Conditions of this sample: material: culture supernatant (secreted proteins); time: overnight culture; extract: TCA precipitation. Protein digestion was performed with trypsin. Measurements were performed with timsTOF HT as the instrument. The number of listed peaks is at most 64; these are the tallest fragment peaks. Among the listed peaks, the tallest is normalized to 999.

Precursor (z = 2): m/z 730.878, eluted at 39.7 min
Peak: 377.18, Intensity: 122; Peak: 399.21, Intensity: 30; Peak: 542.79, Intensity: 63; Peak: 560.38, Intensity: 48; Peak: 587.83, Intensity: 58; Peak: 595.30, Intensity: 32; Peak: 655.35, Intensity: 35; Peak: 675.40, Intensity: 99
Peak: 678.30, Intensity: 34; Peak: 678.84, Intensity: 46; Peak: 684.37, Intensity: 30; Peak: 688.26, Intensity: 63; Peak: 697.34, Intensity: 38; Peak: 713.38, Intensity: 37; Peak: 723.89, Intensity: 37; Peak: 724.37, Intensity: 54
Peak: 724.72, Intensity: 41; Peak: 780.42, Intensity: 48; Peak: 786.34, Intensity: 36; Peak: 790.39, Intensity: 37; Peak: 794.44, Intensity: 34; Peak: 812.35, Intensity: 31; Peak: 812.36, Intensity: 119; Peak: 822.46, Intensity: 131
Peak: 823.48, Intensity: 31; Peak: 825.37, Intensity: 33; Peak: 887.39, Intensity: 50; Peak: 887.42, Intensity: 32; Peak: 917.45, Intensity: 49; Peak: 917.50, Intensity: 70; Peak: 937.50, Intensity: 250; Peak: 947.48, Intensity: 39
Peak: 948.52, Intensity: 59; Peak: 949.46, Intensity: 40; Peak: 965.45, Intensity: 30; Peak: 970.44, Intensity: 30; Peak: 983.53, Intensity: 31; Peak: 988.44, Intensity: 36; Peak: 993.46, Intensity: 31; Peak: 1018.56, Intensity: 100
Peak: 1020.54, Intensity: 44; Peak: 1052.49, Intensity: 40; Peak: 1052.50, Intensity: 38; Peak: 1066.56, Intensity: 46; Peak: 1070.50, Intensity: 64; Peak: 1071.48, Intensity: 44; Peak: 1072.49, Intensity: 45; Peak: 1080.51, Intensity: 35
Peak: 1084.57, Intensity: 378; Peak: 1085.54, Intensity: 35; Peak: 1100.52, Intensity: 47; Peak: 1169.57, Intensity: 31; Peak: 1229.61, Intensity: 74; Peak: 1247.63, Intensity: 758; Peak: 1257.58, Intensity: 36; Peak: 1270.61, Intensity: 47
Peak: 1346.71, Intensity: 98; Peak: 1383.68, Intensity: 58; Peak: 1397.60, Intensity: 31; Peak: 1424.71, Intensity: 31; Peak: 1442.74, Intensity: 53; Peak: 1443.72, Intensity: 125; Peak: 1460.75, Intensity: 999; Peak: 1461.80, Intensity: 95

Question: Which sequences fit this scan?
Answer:
1) NVYFDFN[Deamidated]KATIK [0.98]

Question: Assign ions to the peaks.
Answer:
560.38	y5+
675.40	y6+
822.46	y7+
937.50	y8+
1084.57	y9+
542.79	y9++
1247.63	y10+
1346.71	y11+
377.18	b3+
786.34	b6+
1100.52	b9+
1066.56	y9-H2O+
1229.61	y10-H2O+
1460.75	p+

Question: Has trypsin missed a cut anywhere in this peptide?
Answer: 1 left uncut: after K8.

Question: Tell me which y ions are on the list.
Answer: y5, y6, y7, y8, y9, y10 and y11.

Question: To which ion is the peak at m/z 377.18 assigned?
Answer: The signal at m/z 377.18 corresponds to b3+, namely the first 3 residues (NVY), charge 1+.